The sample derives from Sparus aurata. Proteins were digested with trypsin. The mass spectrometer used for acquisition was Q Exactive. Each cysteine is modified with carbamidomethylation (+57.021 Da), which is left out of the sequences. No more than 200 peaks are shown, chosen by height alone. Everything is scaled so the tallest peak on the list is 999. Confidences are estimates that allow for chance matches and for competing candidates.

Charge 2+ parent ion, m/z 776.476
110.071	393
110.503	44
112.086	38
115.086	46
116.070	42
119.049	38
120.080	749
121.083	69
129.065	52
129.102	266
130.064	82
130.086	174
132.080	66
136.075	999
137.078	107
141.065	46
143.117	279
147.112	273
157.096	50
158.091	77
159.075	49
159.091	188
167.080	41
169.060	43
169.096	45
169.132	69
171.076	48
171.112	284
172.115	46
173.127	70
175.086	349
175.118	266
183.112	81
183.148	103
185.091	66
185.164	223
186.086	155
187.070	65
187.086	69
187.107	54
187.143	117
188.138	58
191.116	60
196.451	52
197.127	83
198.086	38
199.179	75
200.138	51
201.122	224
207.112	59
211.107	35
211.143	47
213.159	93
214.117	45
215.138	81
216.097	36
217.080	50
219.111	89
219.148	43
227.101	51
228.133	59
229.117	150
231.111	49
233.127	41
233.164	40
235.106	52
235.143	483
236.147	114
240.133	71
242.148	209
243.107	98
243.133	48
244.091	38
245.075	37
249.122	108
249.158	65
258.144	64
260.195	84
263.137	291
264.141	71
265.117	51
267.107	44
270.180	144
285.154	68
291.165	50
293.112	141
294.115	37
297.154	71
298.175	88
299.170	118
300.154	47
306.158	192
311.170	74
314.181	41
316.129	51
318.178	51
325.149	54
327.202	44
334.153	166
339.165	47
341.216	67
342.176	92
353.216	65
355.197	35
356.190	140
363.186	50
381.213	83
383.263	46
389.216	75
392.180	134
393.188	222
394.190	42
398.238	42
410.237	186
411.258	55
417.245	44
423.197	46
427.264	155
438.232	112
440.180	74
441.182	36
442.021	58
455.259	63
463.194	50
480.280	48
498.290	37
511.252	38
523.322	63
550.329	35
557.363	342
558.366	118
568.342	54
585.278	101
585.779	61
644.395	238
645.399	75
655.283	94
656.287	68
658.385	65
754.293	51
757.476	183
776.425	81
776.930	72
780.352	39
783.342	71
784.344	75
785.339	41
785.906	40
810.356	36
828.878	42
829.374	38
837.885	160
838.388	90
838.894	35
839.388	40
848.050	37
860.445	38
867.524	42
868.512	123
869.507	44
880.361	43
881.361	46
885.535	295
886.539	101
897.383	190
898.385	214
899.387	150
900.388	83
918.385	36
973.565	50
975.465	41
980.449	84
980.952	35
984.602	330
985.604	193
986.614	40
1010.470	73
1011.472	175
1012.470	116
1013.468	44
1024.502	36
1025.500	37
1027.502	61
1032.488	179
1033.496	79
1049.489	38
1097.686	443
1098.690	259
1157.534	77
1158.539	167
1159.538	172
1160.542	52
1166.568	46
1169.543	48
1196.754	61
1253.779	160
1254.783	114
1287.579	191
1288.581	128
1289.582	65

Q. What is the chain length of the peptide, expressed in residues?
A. It has 15 residues.

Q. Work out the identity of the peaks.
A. y1 (147.11) | y2 (260.20) | y5 (557.36) | y6 (644.40) | y7 (757.48) | y8 (885.54) | y9 (984.60) | y10 (1097.69) | y11 (1196.75) | y12 (1253.78) | b2 (171.11) | b3 (299.17) | b4 (356.19) | b5 (455.26) | b6 (568.34) | y1-H2O (129.10) | y1-NH3 (130.09) | y8-H2O (867.52) | y8-NH3 (868.51) | b4-NH3 (339.17) | b5-NH3 (438.23) | b6-H2O (550.33) | a2 (143.12) | a5 (427.26) | int. GQG (243.11) | int. GVL (270.18) | int. QGV (285.15) | int. LSP (298.18) | int. LVQ (341.22) | int. GQGV (342.18) | int. QGVL (398.24) | int. PSLI (411.26) | b2 13C (172.12) | y5 13C (558.37) | y6 13C (645.40) | y8 13C (886.54) | y9 13C (985.60) | y9 13C2 (986.61) | y10 13C (1098.69) | y12 13C (1254.78)

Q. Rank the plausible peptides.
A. LGQGVLVQLSPSLIK
Certainty: very strong
Alternative assignments: none in contention

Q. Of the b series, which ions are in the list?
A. b2, b3, b4, b5 and b6.

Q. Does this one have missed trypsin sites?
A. The peptide contains none.